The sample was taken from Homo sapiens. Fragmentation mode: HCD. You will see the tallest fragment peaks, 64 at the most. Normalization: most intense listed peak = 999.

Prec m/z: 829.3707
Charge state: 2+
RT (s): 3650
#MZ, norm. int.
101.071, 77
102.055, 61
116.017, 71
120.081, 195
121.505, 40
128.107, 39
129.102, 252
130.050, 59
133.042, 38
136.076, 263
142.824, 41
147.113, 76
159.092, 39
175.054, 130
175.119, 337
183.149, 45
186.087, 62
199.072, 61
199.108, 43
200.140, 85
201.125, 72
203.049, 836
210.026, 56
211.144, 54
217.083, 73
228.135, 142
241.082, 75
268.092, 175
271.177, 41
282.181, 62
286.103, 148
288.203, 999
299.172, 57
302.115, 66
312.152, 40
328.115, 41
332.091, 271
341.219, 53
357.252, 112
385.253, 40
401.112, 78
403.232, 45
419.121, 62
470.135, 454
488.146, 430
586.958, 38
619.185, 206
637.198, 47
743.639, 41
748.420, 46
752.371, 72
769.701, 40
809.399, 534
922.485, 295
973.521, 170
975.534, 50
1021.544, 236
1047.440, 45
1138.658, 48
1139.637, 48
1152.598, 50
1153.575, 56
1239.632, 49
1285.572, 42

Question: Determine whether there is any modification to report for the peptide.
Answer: Yes. Modification list: acetylation on the N-terminus and carbamidomethylation on C1.

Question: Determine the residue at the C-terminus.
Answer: Arginine, i.e. R.

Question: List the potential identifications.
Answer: (ac)-C(cam)ESSMVLGYWDIR (prob. 99%)

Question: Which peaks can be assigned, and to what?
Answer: 175.119 is y1+; 288.203 is y2+; 403.232 is y3+; 752.371 is y5+; 809.399 is y6+; 922.485 is y7+; 1021.544 is y8+; 1152.598 is y9+; 1239.632 is y10+; 203.049 is b1+; 332.091 is b2+; 419.121 is b3+; 637.198 is b5+; 271.177 is y2-NH3+; 401.112 is b3-H2O+; 488.146 is b4-H2O+; 619.185 is b5-H2O+; 175.054 is a1+; 199.072 is internal ES-H2O; 217.083 is internal ES; 302.115 is internal WD; 102.055 is imm. E; 133.042 is imm. C(cam); 136.076 is imm. Y; 159.092 is imm. W

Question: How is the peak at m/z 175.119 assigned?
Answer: The peak at m/z 175.119 belongs to y1+, i.e. the last residue (R), charge 1+.

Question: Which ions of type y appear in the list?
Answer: y1, y2, y3, y5, y6, y7, y8, y9 and y10.